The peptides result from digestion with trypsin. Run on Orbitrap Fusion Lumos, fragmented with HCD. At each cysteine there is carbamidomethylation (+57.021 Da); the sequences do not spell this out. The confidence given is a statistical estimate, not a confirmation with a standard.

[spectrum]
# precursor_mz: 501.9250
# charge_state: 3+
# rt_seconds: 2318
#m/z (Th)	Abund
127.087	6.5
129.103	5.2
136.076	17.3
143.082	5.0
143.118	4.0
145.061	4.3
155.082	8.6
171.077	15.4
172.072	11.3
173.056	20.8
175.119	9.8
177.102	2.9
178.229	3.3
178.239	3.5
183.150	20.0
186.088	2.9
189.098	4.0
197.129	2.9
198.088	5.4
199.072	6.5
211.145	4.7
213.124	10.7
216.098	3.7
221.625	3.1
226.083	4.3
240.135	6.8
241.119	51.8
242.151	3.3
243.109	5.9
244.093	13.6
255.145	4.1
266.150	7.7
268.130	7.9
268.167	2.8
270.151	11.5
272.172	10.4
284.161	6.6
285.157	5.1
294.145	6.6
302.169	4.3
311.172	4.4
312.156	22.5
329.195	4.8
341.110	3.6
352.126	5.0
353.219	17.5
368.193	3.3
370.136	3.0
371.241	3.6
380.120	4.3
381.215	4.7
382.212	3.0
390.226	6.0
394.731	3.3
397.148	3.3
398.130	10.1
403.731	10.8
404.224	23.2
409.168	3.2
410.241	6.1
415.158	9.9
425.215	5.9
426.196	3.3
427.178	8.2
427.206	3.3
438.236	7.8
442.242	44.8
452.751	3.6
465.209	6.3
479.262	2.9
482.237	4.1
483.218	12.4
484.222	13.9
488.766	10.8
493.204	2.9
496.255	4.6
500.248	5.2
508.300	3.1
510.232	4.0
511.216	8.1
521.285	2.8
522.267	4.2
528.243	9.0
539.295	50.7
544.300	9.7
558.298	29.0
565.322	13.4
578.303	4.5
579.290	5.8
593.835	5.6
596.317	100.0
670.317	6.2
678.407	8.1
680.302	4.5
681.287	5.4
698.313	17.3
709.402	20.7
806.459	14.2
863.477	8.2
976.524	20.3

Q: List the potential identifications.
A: {"DGANGIP[+15.9949]GPIGPP[+15.9949]GPR": 0.90}

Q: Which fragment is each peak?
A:
175.12: y1
272.17: y2
329.20: y3
442.24: y4
221.63: y4^2
539.30: y5
270.15: y5^2
596.32: y6
709.40: y7
806.46: y8
403.73: y8^2
863.48: y9
976.52: y10
488.77: y10^2
173.06: b2
244.09: b3
415.16: b5
528.24: b6
698.31: b8
255.15: y2-17
425.22: y4-17
522.27: y5-17
579.29: y6-17
226.08: b3-18
341.11: b4-17
397.15: b5-18
398.13: b5-17
510.23: b6-18
511.22: b6-17
680.30: b8-18
681.29: b8-17
145.06: a2
216.10: a3
500.25: a6
670.32: a8
127.09: int(GP-28)
143.08: int(P[+15.9949]G-28)
155.08: int(GP)
171.08: int(P[+15.9949]G)
172.07: int(NG)
183.15: int(PI-28)
186.09: int(AN)
211.15: int(PI)
243.11: int(GAN)
268.13: int(P[+15.9949]GP)
268.17: int(GPI)
284.16: int(GIP[+15.9949])
285.16: int(NGI)
381.22: int(IP[+15.9949]GP)
438.24: int(P[+15.9949]GPIG)

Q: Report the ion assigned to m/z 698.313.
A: What appears at m/z 698.313 is b8, namely the first 8 residues (DGANGIPG), charge 1+.

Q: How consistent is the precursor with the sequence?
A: Since the calculated m/z is 501.9232, the error works out to +3.6 ppm.